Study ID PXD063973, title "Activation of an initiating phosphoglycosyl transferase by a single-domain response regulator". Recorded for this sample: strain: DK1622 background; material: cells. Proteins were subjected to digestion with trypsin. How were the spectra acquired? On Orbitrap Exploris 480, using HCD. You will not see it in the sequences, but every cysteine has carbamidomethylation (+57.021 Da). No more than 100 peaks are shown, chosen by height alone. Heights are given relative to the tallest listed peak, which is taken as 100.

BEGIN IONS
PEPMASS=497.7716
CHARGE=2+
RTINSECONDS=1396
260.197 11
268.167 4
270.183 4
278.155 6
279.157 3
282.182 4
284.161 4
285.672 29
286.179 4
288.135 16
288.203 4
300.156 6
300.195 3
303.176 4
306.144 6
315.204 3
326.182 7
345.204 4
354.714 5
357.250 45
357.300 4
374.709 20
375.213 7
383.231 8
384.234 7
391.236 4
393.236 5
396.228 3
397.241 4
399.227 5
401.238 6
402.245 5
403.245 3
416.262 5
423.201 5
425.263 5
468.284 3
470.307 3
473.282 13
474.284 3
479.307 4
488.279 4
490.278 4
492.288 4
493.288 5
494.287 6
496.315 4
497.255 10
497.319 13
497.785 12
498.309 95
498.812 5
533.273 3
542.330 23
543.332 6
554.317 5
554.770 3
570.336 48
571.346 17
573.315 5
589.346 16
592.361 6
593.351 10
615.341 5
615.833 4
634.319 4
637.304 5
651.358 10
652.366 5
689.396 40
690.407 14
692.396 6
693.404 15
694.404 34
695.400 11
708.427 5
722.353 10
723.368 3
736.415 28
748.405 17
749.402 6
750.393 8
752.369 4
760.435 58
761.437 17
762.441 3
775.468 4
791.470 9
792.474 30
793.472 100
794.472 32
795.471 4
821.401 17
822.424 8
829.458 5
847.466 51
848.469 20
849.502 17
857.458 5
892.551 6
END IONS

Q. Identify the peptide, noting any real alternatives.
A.
1. FSAFGQPLK (confidence 0.99)

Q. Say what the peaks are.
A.
- 260.197: y2
- 288.135: b3-H2O
- 306.144: b3
- 345.204: y6++
- 357.250: y3
- 468.284: y4-NH3
- 542.330: y5
- 543.332: y5 iso1
- 689.396: y6
- 760.435: y7
- 761.437: y7 iso1
- 762.441: y7 iso2
- 829.458: y8-H2O
- 847.466: y8
- 848.469: y8 iso1
Probably co-isolated: TVVTVTIMK [z=2] - y2 278.155, y3 391.236, b4 401.238, y4 492.288, y6 692.396, y7 791.470